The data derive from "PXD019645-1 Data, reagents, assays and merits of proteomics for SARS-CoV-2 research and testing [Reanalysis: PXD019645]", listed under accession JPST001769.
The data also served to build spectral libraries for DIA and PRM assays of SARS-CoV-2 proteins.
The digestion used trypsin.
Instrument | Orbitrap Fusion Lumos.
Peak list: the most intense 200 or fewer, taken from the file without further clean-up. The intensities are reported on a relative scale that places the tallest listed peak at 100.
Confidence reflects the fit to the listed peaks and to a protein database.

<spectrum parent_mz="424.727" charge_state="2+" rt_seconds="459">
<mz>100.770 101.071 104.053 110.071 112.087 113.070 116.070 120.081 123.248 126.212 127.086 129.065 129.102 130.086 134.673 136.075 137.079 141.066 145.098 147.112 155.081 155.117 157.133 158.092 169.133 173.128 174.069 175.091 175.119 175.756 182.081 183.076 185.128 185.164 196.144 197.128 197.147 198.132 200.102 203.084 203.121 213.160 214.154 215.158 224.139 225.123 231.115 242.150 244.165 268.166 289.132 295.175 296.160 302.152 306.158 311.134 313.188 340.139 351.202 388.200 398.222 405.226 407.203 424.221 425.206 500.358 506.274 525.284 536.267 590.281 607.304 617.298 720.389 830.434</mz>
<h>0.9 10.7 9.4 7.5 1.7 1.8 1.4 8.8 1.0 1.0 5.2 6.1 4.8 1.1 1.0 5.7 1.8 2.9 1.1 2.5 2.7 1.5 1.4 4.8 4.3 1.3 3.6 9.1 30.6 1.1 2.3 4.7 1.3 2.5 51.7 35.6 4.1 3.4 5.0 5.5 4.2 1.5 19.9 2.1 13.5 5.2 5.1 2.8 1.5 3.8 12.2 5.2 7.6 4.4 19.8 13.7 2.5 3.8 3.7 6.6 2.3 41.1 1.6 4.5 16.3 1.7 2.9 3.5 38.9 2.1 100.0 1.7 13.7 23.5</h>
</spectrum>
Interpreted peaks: 101.071 = a1; 104.053 = imm M; 112.087 = imm R-NH3; 157.133 = internal LA-CO; 158.092 = y1-NH3; 175.091 = internal AM-CO; 175.119 = y1; 185.128 = internal LA; 203.084 = internal AM; 203.121 = internal MV-CO; 214.154 = a2; 215.158 = a2 iso1; 224.139 = b2-H2O; 225.123 = b2-NH3; 231.115 = internal MV; 242.150 = b2; 289.132 = y2-NH3; 295.175 = b3-H2O; 296.160 = b3-NH3; 302.152 = internal AMV; 306.158 = y2; 313.188 = b3; 388.200 = y3-NH3; 405.226 = y3; 525.284 = b5-H2O; 536.267 = y4; 590.281 = y5-NH3; 607.304 = y5; 720.389 = y6
Call: QLAMVMR (very strong)
Formula: C35H65N11O9S2 | Calculated monoisotopic mass: 847.4408 Da | Matched intensity: 60% | Cleavages seen: 6 of 6 | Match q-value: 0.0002 | Order taken from the database: none